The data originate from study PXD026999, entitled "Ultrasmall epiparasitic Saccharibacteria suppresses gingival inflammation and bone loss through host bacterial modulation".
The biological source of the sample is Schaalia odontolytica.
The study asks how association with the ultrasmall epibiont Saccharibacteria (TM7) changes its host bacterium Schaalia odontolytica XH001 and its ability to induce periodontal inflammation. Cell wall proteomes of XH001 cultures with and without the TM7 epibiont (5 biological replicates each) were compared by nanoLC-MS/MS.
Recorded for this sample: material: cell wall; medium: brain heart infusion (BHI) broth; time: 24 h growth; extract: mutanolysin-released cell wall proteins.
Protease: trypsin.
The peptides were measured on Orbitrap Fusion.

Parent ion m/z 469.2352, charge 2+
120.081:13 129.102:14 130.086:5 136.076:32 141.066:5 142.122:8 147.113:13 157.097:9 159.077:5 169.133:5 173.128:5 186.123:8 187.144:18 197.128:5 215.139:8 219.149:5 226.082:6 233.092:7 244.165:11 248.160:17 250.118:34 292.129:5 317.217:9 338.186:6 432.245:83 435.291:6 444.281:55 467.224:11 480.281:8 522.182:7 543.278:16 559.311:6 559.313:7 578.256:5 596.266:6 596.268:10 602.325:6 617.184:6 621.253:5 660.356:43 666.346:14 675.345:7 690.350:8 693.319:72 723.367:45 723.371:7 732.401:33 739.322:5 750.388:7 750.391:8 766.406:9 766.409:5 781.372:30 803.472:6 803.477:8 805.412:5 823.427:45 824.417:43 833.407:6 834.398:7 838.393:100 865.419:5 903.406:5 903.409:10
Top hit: VGDADYVAK (almost certain, 99%)
Modified residues: none | Formula: C41H64N10O15 | Monoisotopic mass: 936.4553 Da | Mass error: +0.6 ppm | Intensity explained: 23% | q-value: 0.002 | Observed mass: 936.456 Da | Termini: one end was not made by the enzyme
Peak assignments: 129.102: a2+, 130.086: y1-NH3+, 136.076: immonium Y, 147.113: y1+, 157.097: b2+, 317.217: y3+, 480.281: y4+, 621.253: b6+, 666.346: y6+, 781.372: y7+, 838.393: y8+